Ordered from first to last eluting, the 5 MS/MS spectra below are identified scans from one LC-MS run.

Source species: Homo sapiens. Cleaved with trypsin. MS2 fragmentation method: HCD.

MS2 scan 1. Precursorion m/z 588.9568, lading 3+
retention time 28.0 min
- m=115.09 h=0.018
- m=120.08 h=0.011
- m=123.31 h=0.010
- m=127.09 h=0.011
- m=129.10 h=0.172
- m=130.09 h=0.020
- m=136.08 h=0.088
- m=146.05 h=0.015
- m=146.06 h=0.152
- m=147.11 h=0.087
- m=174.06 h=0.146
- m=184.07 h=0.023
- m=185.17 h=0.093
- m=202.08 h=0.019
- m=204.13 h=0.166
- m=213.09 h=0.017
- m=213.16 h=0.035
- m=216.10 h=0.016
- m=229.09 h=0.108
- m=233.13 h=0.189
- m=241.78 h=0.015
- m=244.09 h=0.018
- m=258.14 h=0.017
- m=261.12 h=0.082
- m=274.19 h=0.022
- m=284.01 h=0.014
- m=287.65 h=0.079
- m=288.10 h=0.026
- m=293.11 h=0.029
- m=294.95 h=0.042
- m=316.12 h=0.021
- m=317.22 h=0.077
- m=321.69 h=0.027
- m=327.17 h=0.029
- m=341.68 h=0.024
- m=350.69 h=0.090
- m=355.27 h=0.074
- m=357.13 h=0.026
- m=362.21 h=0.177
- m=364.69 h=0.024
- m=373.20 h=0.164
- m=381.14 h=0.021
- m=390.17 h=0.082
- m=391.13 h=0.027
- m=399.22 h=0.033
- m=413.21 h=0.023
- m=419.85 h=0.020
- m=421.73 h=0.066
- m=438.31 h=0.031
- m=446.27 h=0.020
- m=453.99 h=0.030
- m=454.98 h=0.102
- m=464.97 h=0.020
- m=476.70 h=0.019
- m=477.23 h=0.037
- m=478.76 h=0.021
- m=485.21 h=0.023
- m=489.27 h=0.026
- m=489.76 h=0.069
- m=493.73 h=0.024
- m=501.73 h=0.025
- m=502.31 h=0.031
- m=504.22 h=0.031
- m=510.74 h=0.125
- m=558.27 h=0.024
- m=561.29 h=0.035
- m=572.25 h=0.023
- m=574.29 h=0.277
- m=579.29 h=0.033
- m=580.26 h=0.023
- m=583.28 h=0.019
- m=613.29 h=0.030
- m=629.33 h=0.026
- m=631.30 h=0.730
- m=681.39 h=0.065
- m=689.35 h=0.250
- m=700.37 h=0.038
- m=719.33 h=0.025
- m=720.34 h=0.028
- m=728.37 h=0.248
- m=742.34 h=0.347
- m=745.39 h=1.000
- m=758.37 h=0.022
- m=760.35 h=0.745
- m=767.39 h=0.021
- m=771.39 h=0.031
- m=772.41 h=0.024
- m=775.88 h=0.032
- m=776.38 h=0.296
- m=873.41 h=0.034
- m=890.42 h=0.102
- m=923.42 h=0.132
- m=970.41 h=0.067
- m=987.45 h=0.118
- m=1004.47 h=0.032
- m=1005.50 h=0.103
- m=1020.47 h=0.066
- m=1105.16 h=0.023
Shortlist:
  KLLM[Oxidation]ENPYEGPDSQK 0.99
PTMs: oxidation on M4; Mass error: +4.9 ppm; Intensity explained: 65%; Precursor neutral mass: 1763.849 Da; Order taken from the database: K1-L3, E5-N6, S13-Q14
Peak labels:
- 129.10: y1-H2O
- 130.09: y1-NH3
- 136.08: Y immonium
- 147.11: y1
- 213.09: PD internal
- 216.10: SQ internal
- 233.13: PY-CO internal
- 244.09: EN internal
- 258.14: y2-NH3
- 261.12: PY internal
- 287.65: y5 2+
- 293.11: YE internal
- 355.27: b3
- 362.21: y3
- 364.69: b6-NH3 2+
- 373.20: b6 2+
- 390.17: PYE internal
- 391.13: M[Oxidation]EN internal
- 413.21: b7-NH3 2+
- 421.73: b7 2+
- 438.31: b4-CH4SO
- 477.23: y4
- 501.73: y9-H2O 2+
- 502.31: b4
- 504.22: LM[Oxidation]EN internal
- 510.74: y9 2+
- 574.29: y5
- 583.28: parent-NH3 3+
- 613.29: y6-H2O
- 631.30: y6
- 681.39: b6-CH4SO
- 728.37: b6-NH3
- 742.34: y7-H2O
- 745.39: b6
- 760.35: y7
- 923.42: y8
- 1005.50: b8
- 1020.47: y9

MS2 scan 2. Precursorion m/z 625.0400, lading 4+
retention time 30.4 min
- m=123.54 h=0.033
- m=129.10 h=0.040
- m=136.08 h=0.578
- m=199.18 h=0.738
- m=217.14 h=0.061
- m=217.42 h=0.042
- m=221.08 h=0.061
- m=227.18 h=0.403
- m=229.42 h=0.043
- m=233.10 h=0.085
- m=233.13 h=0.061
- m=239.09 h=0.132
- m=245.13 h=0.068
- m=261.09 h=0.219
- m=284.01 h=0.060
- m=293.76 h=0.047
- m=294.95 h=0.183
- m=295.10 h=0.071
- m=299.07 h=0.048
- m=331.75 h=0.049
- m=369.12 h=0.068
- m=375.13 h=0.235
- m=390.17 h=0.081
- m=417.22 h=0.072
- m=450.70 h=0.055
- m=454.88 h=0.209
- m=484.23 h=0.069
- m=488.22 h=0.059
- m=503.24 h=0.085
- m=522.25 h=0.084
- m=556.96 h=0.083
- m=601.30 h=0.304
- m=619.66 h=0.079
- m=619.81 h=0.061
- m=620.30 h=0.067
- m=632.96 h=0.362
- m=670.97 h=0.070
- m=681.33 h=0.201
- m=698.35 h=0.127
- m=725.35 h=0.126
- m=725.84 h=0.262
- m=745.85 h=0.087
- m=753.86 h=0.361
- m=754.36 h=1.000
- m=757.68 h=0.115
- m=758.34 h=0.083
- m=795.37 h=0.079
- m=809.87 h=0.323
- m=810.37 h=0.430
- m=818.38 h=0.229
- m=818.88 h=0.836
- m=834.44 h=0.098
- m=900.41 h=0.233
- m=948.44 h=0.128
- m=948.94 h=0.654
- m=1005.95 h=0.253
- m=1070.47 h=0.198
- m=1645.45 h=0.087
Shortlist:
  LLMENPYEGPDSQ[Deamidated]KEKDSNSSK 0.90
  LLMENPYEGPDSQKEKDSN[Deamidated]SSK 0.10
Localization is not certain.
PTMs: deamidation on Q13; Mass error: -0.7 ppm; Intensity explained: 78%; Precursor neutral mass: 2496.131 Da; Order taken from the database: P10-D11, S12-D17, S18-K22
Peak labels for the leading candidate:
- 129.10: y1-H2O
- 136.08: Y immonium
- 199.18: a2
- 217.14: LM-CO internal
- 227.18: b2
- 233.10: ME-CO internal
- 245.13: LM internal
- 261.09: ME internal
- 375.13: MEN internal
- 390.17: PYE internal
- 417.22: y4-H2O
- 484.23: y13 3+
- 488.22: LMEN internal
- 503.24: y14 3+
- 522.25: y5
- 601.30: b5
- 619.81: y11 2+
- 620.30: y11 2+ 13C
- 632.96: y17 3+
- 670.97: y18 3+
- 681.33: b6-NH3
- 698.35: b6
- 725.84: y13 2+
- 745.85: y14-NH3 2+
- 754.36: y14 2+
- 757.68: y20 3+
- 795.37: y21 3+
- 809.87: y15-H2O 2+
- 810.37: y15-NH3 2+
- 818.88: y15 2+
- 900.41: y16 2+
- 948.94: y17 2+
- 1005.95: y18 2+
- 1070.47: y19 2+

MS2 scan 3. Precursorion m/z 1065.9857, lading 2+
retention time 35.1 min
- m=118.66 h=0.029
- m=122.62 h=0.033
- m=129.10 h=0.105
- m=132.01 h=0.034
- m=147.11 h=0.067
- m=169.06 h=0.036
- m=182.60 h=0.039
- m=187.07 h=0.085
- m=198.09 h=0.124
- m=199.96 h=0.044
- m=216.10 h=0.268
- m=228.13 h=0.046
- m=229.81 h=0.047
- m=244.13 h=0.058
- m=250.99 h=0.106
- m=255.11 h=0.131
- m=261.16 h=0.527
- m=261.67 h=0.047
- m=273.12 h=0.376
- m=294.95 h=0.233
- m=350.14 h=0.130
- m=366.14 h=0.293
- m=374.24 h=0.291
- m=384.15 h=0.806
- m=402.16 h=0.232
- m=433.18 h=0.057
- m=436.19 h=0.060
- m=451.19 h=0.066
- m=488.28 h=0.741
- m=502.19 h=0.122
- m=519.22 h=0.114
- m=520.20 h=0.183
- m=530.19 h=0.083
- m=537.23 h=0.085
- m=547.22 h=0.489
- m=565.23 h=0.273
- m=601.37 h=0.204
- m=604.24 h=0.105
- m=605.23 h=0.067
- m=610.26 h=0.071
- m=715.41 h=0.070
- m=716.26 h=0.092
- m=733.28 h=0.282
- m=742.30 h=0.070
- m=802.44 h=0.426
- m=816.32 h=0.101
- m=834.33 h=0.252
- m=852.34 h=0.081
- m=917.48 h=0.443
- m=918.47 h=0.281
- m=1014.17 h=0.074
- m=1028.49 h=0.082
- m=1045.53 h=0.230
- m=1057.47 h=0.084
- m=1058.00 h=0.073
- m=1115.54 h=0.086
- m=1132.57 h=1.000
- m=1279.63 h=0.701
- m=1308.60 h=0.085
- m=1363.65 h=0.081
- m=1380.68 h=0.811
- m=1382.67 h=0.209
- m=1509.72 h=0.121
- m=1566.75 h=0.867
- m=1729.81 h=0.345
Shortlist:
  EGSQYGETFSQDSNLNLNK 0.99
PTMs: none; Mass error: +3.1 ppm; Intensity explained: 78%; Precursor neutral mass: 2129.957 Da; Order taken from the database: E1-G2, S3-Q4, Q11-D12
Peak labels:
- 129.10: y1-H2O
- 147.11: y1
- 169.06: b2-H2O
- 187.07: b2
- 198.09: SQ-H2O internal
- 216.10: SQ internal
- 228.13: NL internal
- 244.13: y2-NH3
- 255.11: GSQ-H2O internal
- 261.16: y2
- 273.12: GSQ internal
- 350.14: YGE internal
- 374.24: y3
- 384.15: b4-H2O
- 402.16: b4
- 451.19: YGET internal
- 488.28: y4
- 537.23: a5
- 547.22: b5-H2O
- 565.23: b5
- 601.37: y5
- 604.24: b6-H2O
- 605.23: b6-NH3
- 715.41: y6
- 733.28: b7-H2O
- 802.44: y7
- 834.33: b8-H2O
- 852.34: b8
- 1045.53: y9
- 1057.47: parent-NH3 2+
- 1115.54: y10-NH3
- 1132.57: y10
- 1279.63: y11
- 1363.65: y12-NH3
- 1380.68: y12
- 1509.72: y13
- 1566.75: y14
- 1729.81: y15

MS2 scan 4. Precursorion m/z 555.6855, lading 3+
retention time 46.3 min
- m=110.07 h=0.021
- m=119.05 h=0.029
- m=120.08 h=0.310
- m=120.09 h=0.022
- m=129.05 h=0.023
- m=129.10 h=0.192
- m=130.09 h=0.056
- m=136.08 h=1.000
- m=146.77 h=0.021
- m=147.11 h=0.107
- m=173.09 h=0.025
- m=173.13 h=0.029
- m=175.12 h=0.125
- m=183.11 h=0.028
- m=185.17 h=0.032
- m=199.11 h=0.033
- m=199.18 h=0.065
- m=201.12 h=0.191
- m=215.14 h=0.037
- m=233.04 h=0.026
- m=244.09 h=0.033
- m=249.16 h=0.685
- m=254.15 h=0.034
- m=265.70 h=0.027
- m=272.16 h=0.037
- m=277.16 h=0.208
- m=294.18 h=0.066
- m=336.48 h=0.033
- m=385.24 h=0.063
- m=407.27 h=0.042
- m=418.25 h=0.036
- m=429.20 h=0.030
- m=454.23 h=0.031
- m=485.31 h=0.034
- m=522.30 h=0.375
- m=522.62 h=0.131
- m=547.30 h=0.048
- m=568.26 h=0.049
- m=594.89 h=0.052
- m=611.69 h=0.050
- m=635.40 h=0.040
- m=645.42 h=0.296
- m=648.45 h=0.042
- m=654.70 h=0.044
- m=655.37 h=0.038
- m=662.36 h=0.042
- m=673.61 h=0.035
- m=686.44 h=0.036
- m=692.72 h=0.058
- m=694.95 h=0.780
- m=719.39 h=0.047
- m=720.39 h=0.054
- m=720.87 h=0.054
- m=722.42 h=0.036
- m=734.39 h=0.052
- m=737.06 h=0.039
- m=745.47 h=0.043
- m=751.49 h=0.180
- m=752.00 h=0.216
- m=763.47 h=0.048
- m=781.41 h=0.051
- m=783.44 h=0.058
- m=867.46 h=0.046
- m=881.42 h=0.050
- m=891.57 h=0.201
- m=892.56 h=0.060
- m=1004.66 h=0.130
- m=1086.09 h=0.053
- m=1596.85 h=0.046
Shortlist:
  YLVTALIKDKILFK 0.99
PTMs: none; Mass error: +4.2 ppm; Intensity explained: 70%; Precursor neutral mass: 1664.035 Da; Order taken from the database: A5-L6, K8-D9, K10-I11
Peak labels:
- 120.08: F immonium
- 129.10: y1-H2O
- 130.09: y1-NH3
- 136.08: Y immonium
- 147.11: y1
- 173.09: TA internal
- 173.13: VT-CO internal
- 183.11: VT-H2O internal
- 201.12: VT internal
- 249.16: a2
- 254.15: VTA-H2O internal
- 272.16: VTA internal
- 277.16: b2
- 294.18: y2
- 385.24: LVTA internal
- 407.27: y3
- 485.31: IKDK internal
- 594.89: y10 2+
- 645.42: y11 2+
- 648.45: y5
- 686.44: b12 2+
- 694.95: y12 2+
- 745.47: y6-H2O
- 751.49: y13 2+
- 752.00: y13 2+ 13C
- 891.57: y7
- 1004.66: y8

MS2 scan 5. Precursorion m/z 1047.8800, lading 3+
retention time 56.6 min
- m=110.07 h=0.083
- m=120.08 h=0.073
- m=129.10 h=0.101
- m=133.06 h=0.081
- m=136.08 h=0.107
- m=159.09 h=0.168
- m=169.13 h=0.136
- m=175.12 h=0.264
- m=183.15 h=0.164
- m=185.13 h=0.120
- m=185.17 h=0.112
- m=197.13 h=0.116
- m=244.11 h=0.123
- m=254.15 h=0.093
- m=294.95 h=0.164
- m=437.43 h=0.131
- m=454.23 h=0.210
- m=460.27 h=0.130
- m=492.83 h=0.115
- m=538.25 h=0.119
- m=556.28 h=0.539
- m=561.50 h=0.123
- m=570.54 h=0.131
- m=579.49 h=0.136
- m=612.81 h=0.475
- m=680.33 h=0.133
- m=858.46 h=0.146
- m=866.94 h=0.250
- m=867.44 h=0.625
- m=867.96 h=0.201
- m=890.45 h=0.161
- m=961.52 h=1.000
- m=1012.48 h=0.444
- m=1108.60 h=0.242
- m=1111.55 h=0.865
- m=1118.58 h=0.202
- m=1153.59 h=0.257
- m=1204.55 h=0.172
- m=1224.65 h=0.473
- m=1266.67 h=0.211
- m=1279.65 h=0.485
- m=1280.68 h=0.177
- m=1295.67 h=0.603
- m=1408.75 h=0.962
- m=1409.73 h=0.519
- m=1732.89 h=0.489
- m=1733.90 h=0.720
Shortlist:
  SVHPYEVAEVIALPVEQGNFPYLQWVR as its M+1 isotope 0.90
PTMs: none; Intensity explained: 69%; Precursor neutral mass: 3140.618 Da (M+1 peak); Order taken from the database: S1-E9, P14-E16, G18-N19, P21-Q24, W25-V26
Peak labels:
- 110.07: H immonium
- 120.08: F immonium
- 136.08: Y immonium
- 159.09: W immonium
- 169.13: PV-CO internal
- 175.12: y1
- 185.13: IA internal
- 197.13: PV internal
- 454.23: PVEQ internal
- 460.27: y3
- 556.28: b10 2+
- 612.81: b11 2+
- 858.46: b16-H2O 2+
- 866.94: y14 2+
- 867.44: b16 2+
- 961.52: y7
- 1012.48: b9
- 1108.60: y8
- 1111.55: b10
- 1279.65: y10
- 1295.67: b12
- 1408.75: b13
- 1732.89: y14
- 1733.90: b16